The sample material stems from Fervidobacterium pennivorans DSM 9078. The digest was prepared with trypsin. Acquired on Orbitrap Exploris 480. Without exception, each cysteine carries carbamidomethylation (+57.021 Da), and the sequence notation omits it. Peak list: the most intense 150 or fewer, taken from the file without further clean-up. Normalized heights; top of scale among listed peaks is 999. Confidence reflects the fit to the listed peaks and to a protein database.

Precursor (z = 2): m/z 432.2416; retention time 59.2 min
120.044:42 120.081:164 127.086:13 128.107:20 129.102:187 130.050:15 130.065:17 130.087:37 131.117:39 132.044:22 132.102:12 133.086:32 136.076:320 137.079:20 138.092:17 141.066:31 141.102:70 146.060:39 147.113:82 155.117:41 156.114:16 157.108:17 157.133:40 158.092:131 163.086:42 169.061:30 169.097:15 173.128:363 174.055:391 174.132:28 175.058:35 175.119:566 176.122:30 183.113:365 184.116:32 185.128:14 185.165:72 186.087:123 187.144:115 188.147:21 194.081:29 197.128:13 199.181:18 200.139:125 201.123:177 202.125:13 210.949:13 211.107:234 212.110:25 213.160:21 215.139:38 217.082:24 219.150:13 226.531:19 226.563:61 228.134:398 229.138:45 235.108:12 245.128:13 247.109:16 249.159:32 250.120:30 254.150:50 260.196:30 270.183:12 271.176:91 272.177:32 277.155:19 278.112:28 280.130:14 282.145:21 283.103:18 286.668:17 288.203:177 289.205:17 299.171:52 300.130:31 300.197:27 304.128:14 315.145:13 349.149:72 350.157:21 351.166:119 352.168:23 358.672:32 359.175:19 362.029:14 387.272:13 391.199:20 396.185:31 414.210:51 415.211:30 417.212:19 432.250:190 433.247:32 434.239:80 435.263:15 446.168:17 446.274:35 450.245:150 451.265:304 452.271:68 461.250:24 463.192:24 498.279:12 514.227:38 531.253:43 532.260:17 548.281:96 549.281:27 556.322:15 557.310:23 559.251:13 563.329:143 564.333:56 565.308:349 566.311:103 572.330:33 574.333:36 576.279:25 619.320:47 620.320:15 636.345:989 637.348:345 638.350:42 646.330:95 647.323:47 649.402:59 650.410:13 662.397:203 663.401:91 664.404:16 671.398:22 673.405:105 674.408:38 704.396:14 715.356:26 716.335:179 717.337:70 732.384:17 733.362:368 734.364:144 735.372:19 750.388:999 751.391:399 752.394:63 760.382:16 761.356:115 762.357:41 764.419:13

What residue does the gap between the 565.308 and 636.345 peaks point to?
With a residue mass of 71.037, alanine (A) matches the gap of 71.037.

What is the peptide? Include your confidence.
LNANYLR (prob. 0.99)

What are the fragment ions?
136.076 imm Y | 137.079 imm Y M+1 | 157.108 y1-H2O | 158.092 y1-NH3 | 175.119 y1 | 176.122 y1 M+1 | 186.087 internal NA | 200.139 a2 | 211.107 b2-NH3 | 212.110 b2-NH3 M+1 | 228.134 b2 | 229.138 b2 M+1 | 249.159 internal YL-CO | 250.120 internal NY-CO | 271.176 a3 | 272.177 a3 M+1 | 277.155 internal YL | 278.112 internal NY | 282.145 b3-NH3 | 288.203 y2 | 289.205 y2 M+1 | 299.171 b3 | 300.130 internal NAN | 349.149 internal ANY | 391.199 internal NYL | 396.185 b4-NH3 | 434.239 y3-NH3 | 451.265 y3 | 452.271 y3 M+1 | 463.192 internal NANY | 548.281 y4-NH3 | 549.281 y4-NH3 M+1 | 559.251 b5-NH3 | 565.308 y4 | 566.311 y4 M+1 | 576.279 b5 | 619.320 y5-NH3 | 620.320 y5-NH3 M+1 | 636.345 y5 | 637.348 y5 M+1 | 638.350 y5 M+2 | 733.362 y6-NH3 | 734.364 y6-NH3 M+1 | 735.372 y6-NH3 M+2 | 750.388 y6 | 751.391 y6 M+1 | 752.394 y6 M+2